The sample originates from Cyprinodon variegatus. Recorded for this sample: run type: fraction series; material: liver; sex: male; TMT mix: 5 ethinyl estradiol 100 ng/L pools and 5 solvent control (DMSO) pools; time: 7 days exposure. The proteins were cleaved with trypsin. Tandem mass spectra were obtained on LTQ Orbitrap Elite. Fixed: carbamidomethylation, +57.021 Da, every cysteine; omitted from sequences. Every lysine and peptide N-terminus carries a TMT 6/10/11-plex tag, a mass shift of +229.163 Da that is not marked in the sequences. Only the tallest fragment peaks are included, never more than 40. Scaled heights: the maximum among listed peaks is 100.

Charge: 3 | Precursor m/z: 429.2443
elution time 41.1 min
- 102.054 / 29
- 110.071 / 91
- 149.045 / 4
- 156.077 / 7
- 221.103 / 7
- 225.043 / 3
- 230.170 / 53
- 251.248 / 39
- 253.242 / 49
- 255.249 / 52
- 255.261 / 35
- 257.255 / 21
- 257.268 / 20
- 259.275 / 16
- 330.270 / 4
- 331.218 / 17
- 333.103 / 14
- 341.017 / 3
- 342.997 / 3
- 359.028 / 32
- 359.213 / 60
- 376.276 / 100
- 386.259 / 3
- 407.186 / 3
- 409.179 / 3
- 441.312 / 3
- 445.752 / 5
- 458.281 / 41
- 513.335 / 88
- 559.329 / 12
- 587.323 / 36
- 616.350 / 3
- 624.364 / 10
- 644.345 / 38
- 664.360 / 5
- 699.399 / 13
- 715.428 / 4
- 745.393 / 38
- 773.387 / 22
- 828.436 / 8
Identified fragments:
imm. E 102.054
imm. H 110.071
whole tag 230.170
a1 331.218
b1 359.213
y1 376.276
b2 458.281
y2 513.335
a3 559.329
b3 587.323
a4 616.350
y3-H2O 624.364
b4 644.345
y4 699.399
a5 745.393
b5 773.387
y5 828.436
Peptide: EVEGEHK
Assignment confidence: 99%
Not ruled out: nothing close
PTMs: only the fixed ones | Chemical formula: C50[13C]8H94N12[15N]2O18 | Calculated monoisotopic mass: 1284.7080 Da | Error: +2.4 ppm | Explained intensity: 66% | Bond coverage: 6 of 6 | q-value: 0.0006 | Order not fixed by the main ion series: none